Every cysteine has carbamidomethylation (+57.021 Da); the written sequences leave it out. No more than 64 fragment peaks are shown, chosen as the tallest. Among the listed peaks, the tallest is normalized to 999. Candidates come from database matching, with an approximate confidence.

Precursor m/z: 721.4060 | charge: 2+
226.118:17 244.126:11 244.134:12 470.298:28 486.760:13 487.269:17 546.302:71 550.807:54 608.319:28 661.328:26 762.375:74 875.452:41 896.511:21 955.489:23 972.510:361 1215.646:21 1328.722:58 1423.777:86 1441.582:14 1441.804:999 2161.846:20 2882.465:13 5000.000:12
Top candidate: LLDKPLTDGEGKR (confident)
Error: +2.6 ppm
Matched intensity: 90%
Bonds covered: 8 of 12
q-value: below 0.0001
Order taken from the database: G9-R13
Ion assignments: [(470.298, "b4"), (486.760, "y9++"), (546.302, "y5"), (550.807, "y10++"), (608.319, "y11++"), (661.328, "y6"), (762.375, "y7"), (875.452, "y8"), (896.511, "b8"), (955.489, "y9-NH3"), (972.510, "y9"), (1215.646, "y11"), (1328.722, "y12"), (1441.804, "prec")]

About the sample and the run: The sample under study is from Adineta vaga. Sample details: material: whole animal soluble protein extract. Digestion was done with trypsin. MS used: timsTOF Pro.